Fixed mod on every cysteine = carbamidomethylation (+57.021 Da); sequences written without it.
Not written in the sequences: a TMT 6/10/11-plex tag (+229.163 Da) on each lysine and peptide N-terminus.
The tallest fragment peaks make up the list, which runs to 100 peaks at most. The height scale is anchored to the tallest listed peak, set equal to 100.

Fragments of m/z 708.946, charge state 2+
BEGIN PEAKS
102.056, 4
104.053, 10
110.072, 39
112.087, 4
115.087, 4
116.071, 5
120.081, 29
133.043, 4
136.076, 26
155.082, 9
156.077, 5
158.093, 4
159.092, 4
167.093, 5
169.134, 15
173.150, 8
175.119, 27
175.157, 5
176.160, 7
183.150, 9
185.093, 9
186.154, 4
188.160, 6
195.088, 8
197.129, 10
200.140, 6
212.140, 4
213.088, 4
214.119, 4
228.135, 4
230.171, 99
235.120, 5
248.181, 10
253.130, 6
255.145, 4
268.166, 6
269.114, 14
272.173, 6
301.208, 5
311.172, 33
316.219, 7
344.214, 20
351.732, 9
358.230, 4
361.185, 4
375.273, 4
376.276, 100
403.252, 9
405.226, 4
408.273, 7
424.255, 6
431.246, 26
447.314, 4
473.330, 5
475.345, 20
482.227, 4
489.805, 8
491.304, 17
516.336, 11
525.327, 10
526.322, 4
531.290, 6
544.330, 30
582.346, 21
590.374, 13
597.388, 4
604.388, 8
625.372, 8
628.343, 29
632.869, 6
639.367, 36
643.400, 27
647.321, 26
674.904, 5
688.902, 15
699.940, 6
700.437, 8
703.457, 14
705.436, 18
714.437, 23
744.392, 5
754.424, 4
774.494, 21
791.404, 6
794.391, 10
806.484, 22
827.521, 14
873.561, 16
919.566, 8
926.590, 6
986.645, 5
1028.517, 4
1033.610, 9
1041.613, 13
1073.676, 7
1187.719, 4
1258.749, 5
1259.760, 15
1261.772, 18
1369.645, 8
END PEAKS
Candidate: NSIVALVDK
Confidence: 99%
Not ruled out: none
Chemical formula: C58[13C]8H115N13[15N]2O18; Monoisotopic mass: 1415.8754 Da; Intensity explained: 40%; Bonds covered: 8 of 8; Source protein: Myosin IG (MYO1G, A0A669DJN1); Residues: 571-579; Taxon: Oreochromis niloticus; Measured neutral mass: 1415.877 Da
Peak labels: 230.171 (intact tag), 316.219 (a1), 344.214 (b1), 376.276 (y1), 403.252 (a2), 431.246 (b2), 491.304 (y2), 516.336 (a3), 526.322 (b3-H2O), 544.330 (b3), 590.374 (y3), 643.400 (b4), 699.940 (parent-H2O++), 700.437 (parent-NH3++), 703.457 (y4), 714.437 (b5), 774.494 (y5), 827.521 (b6), 873.561 (y6), 926.590 (b7), 986.645 (y7), 1041.613 (b8), 1073.676 (y8)
Probably co-isolated: QSSDFVPLGHYPEDHFTEEIPR (4+, m/z 708.10): 175.119 (y1), 272.173 (y2), 647.321 (b4), 744.392 (y6), 794.391 (b5), 1028.517 (y8), 1369.645 (y11)

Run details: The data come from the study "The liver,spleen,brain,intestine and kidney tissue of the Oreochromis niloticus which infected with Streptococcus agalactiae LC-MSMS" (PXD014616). Biological source: Oreochromis niloticus niloticus. The sample: fraction: 5. The proteins were cleaved with trypsin. Precursors were fragmented using HCD; instrument: Q Exactive.